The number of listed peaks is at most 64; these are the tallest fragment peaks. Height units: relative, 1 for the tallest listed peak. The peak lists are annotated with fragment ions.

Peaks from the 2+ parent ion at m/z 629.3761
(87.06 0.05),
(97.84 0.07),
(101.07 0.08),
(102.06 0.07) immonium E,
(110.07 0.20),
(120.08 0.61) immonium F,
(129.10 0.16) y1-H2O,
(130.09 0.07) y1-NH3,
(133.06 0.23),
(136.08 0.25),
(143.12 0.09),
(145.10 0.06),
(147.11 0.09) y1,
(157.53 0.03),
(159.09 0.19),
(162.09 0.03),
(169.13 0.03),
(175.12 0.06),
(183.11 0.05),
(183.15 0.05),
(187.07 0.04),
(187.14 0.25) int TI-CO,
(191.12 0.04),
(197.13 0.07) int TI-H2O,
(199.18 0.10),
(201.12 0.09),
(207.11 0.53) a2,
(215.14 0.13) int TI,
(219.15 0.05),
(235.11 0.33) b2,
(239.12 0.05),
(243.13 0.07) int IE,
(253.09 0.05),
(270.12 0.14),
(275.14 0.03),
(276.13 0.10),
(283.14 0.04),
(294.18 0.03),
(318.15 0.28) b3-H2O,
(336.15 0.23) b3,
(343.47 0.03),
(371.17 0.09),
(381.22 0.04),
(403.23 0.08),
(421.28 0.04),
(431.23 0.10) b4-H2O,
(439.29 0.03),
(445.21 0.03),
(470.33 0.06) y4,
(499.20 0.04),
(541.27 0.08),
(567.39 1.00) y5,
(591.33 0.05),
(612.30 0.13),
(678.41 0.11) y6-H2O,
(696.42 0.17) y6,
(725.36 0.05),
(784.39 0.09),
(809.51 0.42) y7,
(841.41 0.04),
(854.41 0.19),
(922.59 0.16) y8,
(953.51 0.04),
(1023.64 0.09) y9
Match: SFTIIEPPLLK
Certainty: almost certain
Alternatives: -
Precursor error: -0.3 ppm | Intensity explained: 60% | Bond coverage: 7 of 10 | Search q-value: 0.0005

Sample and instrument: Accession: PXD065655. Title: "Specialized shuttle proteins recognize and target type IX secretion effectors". The sample is from Flavobacterium johnsoniae. Experimental condition: strain: CJ1827 (streptomycin-resistant derivative of ATCC 17061); material: cell lysate; medium: Casitone Yeast Extract (CYE); extract: anti-GFP co-immunoprecipitation after DSSO cross-linking. Digestion of the proteins employed trypsin. The instrument used was Q Exactive Plus. Charge deconvolution was applied to those fragments whose charge was readable.